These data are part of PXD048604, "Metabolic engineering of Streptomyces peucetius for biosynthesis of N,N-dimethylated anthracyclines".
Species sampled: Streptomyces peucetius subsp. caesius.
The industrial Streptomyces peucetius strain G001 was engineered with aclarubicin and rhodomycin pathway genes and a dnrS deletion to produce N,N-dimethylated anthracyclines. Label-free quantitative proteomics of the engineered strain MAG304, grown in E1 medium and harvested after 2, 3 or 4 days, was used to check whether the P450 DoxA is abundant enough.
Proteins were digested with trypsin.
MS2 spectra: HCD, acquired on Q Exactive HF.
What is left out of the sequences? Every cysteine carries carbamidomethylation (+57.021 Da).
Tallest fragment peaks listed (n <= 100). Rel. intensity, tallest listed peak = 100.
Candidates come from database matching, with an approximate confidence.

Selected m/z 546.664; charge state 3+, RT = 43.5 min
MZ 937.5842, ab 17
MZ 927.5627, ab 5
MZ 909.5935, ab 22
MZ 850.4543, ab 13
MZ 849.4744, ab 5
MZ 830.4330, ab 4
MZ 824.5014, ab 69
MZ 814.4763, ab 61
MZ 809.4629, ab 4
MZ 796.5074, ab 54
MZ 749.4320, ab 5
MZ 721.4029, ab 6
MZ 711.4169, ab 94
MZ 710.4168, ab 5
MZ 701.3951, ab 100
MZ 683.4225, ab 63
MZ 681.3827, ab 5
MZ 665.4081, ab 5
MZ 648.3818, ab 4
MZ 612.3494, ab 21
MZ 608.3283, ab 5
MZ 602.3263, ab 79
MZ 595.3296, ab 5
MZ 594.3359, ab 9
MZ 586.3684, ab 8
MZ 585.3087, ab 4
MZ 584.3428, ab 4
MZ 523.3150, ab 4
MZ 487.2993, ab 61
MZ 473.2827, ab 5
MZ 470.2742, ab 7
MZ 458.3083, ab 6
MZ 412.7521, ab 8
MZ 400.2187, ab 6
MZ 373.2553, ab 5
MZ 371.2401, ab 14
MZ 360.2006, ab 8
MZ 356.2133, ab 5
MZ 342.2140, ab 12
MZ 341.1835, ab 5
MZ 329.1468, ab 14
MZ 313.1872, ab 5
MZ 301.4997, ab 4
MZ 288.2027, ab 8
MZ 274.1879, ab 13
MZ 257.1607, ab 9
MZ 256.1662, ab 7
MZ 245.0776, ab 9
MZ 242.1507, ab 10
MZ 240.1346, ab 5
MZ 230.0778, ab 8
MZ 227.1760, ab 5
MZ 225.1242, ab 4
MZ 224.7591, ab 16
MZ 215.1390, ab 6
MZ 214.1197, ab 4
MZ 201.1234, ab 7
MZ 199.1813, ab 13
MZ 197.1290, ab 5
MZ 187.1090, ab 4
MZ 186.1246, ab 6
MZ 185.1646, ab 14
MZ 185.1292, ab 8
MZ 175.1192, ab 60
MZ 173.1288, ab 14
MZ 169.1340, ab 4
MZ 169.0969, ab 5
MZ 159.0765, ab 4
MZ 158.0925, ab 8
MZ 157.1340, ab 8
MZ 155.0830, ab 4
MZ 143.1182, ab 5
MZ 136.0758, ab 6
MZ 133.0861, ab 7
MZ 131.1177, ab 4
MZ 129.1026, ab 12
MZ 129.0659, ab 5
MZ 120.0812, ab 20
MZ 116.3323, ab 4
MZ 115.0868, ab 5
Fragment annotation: {"175.1192": "y1 +R", "274.1879": "y2 +V", "373.2553": "y3 +V", "487.2993": "y4 +N", "602.3263": "y5 +D", "701.3951": "y6 +V", "814.4763": "y7 +I", "927.5627": "y8 +I", "215.1390": "b2 +LT", "371.2401": "b3 +R", "186.1246": "b3++", "612.3494": "b6 +PGS", "711.4169": "b7 +V", "356.2133": "b7++", "824.5014": "b8 +I", "412.7521": "b8++", "937.5842": "b9 +I", "158.0925": "y1-NH3", "257.1607": "y2-NH3", "470.2742": "y4-NH3", "197.1290": "b2-H2O", "594.3359": "b6-H2O", "683.4225": "a7", "796.5074": "a8", "909.5935": "a9", "155.0830": "int. PG", "169.0969": "int. SV-H2O", "187.1090": "int. SV", "199.1813": "int. II-CO", "214.1197": "int. NV", "227.1760": "int. II", "230.0778": "int. DN", "313.1872": "int. NVV", "329.1468": "int. VDN", "341.1835": "int. PGSV"}
Candidates, best first:
1. LTRPGSVIIVDNVVR (prob. 99%)
Mods: none
Intensity explained: 74%
Backbone bonds with an ion: 11 of 14
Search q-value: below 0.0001
Order taken from the database: L1-T2, P4-S6